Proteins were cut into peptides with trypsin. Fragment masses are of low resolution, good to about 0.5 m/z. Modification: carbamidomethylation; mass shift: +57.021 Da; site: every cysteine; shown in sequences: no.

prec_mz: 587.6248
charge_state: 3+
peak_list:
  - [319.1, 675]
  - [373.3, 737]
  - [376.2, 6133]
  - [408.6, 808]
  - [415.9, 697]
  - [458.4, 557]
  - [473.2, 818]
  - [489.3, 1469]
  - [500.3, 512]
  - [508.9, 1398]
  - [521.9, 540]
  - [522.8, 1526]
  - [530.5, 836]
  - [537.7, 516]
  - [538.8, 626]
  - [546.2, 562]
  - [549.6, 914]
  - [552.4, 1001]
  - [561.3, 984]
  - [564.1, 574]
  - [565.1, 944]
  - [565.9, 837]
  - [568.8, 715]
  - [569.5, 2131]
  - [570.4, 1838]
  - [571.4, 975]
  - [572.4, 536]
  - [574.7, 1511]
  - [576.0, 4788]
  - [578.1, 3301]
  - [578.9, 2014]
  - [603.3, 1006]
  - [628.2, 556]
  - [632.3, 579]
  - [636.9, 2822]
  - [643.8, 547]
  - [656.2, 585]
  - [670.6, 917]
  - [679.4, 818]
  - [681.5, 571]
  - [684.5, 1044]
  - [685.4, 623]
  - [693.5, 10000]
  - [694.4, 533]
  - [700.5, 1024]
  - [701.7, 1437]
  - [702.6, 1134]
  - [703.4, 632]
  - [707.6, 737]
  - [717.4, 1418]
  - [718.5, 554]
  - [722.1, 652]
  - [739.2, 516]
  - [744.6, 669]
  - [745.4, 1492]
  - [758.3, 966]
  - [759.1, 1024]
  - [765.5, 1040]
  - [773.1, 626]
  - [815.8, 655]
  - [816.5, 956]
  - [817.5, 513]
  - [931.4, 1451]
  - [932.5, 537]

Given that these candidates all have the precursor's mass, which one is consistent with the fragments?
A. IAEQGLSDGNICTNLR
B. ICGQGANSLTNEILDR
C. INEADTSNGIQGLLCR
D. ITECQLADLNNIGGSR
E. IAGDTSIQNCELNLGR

It is D, ITECQLADLNNIGGSR.

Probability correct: 0.99
Peak labels:
319.1	y3
376.2	y4
415.9	y8++
473.2	y9++
489.3	y5
508.9	y10++
522.8	b9++
603.3	y6
632.3	b5
636.9	b11++
684.5	b12-H2O++
693.5	b12++
717.4	y7
718.5	y7 isotope
745.4	b6
816.5	b7
817.5	b7 isotope
931.4	b8
932.5	b8 isotope